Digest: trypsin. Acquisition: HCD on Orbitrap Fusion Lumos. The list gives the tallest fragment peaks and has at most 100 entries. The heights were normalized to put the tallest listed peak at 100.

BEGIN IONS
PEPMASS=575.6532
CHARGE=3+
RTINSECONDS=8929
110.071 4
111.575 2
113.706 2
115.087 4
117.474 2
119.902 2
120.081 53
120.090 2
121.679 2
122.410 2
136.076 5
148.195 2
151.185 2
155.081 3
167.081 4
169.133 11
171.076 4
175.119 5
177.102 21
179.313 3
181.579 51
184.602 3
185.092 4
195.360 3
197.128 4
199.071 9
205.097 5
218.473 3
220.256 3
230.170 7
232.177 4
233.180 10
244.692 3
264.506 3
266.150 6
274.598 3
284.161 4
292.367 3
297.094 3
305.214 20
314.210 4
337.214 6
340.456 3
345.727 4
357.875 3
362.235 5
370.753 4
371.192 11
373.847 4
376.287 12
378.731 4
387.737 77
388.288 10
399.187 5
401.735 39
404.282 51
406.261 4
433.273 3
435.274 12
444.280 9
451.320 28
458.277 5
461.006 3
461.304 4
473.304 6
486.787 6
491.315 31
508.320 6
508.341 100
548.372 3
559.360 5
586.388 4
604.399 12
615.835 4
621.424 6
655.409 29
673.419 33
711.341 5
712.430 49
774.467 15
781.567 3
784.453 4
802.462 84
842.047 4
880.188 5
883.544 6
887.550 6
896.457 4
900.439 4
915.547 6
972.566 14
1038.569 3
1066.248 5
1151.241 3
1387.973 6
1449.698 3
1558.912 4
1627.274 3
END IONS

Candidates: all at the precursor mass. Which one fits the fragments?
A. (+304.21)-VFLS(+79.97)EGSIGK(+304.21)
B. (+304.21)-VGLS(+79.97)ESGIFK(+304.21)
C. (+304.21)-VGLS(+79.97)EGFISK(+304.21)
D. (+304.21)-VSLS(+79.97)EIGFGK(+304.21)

(+304.21)-VSLS(+79.97)EIGFGK(+304.21), listed as D. Series b and y, matched ions: 4 for A, 3 for B, 3 for C and 8 for D.

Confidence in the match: 99%
Ion assignments: 451.320 (y1), 508.341 (y2), 655.409 (y3), 712.430 (y4), 404.282 (b1), 491.315 (b2), 604.399 (b3), 900.439 (b5), 473.304 (b2-H2O), 586.388 (b3-H2O), 673.419 (b4-H3PO4), 802.462 (b5-H3PO4), 915.547 (b6-H3PO4), 972.566 (b7-H3PO4), 376.287 (a1), 177.102 (int(GF-CO)), 205.097 (int(GF)), 120.081 (F immonium), 305.214 (intact tag)